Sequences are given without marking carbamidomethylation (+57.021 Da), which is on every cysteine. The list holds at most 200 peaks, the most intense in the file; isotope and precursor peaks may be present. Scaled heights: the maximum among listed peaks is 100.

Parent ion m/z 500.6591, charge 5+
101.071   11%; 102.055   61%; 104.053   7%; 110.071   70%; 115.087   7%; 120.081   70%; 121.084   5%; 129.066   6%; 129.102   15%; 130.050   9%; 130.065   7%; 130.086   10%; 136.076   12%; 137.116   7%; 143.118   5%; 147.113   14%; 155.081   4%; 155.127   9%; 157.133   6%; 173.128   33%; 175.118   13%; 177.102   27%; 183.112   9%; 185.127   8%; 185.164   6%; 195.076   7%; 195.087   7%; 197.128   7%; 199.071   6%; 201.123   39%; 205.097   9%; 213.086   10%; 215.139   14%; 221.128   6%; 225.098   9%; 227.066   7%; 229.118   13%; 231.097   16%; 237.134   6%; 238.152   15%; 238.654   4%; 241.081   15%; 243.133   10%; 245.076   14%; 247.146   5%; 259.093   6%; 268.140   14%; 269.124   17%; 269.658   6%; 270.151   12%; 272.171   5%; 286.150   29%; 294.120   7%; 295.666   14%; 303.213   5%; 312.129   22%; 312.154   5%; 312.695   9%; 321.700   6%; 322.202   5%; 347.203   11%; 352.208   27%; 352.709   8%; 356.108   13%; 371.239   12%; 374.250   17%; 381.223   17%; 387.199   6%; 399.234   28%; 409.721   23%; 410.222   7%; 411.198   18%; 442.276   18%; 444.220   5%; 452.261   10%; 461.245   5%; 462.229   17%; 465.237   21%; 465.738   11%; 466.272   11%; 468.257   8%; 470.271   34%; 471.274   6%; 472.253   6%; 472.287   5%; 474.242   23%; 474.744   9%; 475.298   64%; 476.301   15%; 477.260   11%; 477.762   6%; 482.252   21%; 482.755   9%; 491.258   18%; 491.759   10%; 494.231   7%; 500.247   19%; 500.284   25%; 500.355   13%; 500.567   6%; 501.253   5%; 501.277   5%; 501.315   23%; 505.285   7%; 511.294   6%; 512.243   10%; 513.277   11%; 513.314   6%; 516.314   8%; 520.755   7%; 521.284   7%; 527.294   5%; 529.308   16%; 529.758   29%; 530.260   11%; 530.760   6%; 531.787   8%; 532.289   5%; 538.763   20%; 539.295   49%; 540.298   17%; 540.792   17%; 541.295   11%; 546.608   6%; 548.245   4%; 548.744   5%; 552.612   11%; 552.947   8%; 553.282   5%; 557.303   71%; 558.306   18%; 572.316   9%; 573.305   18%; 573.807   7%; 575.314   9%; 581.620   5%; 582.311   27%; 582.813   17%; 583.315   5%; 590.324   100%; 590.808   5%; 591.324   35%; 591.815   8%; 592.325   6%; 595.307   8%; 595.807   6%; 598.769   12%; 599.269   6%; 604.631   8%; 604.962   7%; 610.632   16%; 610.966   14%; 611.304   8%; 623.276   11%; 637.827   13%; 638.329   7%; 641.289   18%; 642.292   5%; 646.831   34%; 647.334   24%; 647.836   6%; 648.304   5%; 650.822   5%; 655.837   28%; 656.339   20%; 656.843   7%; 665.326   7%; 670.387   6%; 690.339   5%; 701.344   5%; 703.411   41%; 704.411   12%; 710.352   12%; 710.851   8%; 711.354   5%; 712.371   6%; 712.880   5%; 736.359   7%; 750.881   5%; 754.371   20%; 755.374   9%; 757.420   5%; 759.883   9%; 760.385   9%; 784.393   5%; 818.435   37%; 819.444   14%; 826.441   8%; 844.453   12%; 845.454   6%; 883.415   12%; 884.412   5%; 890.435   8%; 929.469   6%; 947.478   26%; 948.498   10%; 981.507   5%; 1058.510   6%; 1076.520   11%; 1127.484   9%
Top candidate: ERLASLSSHVTELEEDLDTARK
ID confidence: 99%
Modified residues: none; Formula: C104H175N31O40; Theoretical neutral mass: 2498.2613 Da; Neutral mass: 2498.259 Da; Order not shown by the fragments: E1-R2, T11-E12
Assignments: 147.113: y1; 303.213: y2; 374.250: y3; 475.298: y4; 238.152: y4++; 590.324: y5; 295.666: y5++; 703.411: y6; 352.208: y6++; 818.435: y7; 409.721: y7++; 947.478: y8; 474.242: y8++; 1076.520: y9; 538.763: y9++; 595.307: y10++; 710.352: y12++; 759.883: y13++; 552.612: y14+++; 581.620: y15+++; 610.632: y16+++; 286.150: b2; 399.234: b3; 470.271: b4; 557.303: b5; 670.387: b6; 757.420: b7; 844.453: b8; 981.507: b9; 491.258: b9++; 540.792: b10++; 655.837: b12++; 129.102: y1-H2O; 130.086: y1-NH3; 572.316: y5-H2O; 929.469: y8-H2O; 465.237: y8-H2O++; 1058.510: y9-H2O; 529.758: y9-H2O++; 650.822: y11-H2O++; 701.344: y12-H2O++; 750.881: y13-H2O++; 268.140: b2-H2O; 269.124: b2-NH3; 381.223: b3-H2O; 452.261: b4-H2O; 539.295: b5-H2O; 270.151: b5-H2O++; 826.441: b8-H2O; 482.252: b9-H2O++; 531.787: b10-H2O++; 582.311: b11-H2O++; 646.831: b12-H2O++; 102.055: a1; 371.239: a3; 442.276: a4; 529.308: a5; 157.133: LA-CO internal; 173.128: SL-CO internal; 183.112: SL-H2O internal; 185.127: LA internal; 201.123: SL internal; 213.086: TE-H2O internal; 215.139: EL-CO internal; 225.098: SH internal; 227.066: ED-H2O internal; 229.118: DL internal; 231.097: TE internal; 237.134: HV internal; 241.081: EE-H2O internal; 243.133: EL internal; 245.076: ED internal; 259.093: EE internal; 294.120: SSH-H2O internal; 312.129: SSH internal; 411.198: SSHV internal; 444.220: DTAR internal; 110.071: immonium H; 238.654: y4++ M+1; 352.709: y6++ M+1; 410.222: y7++ M+1; 465.738: y8-H2O++ M+1; 471.274: b4 M+1; 474.744: y8++ M+1; 476.301: y4 M+1; 482.755: b9-H2O++ M+1; 491.759: b9++ M+1; 530.260: y9-H2O++ M+1; 530.760: y9-H2O++ M+2; 532.289: b10-H2O++ M+1; 540.298: b5-H2O M+1; 541.295: b10++ M+1; 552.947: y14+++ M+1; 553.282: y14+++ M+2; 558.306: b5 M+1; 582.813: b11-H2O++ M+1; 583.315: b11-H2O++ M+2; 591.324: y5 M+1; 592.325: y5 M+2; 595.807: y10++ M+1; 610.966: y16+++ M+1; 611.304: y16+++ M+2; 647.334: b12-H2O++ M+1; 647.836: b12-H2O++ M+2; 656.339: b12++ M+1; 656.843: b12++ M+2; 704.411: y6 M+1; 710.851: y12++ M+1; 711.354: y12++ M+2; 760.385: y13++ M+1; 819.444: y7 M+1; 845.454: b8 M+1

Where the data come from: The sample originates from Homo sapiens. The sample: strain: HEK293; material: cells; extract: total proteome; method: SILAC labelling; fraction: 01. The proteins had been digested by trypsin. Precursors were fragmented using HCD.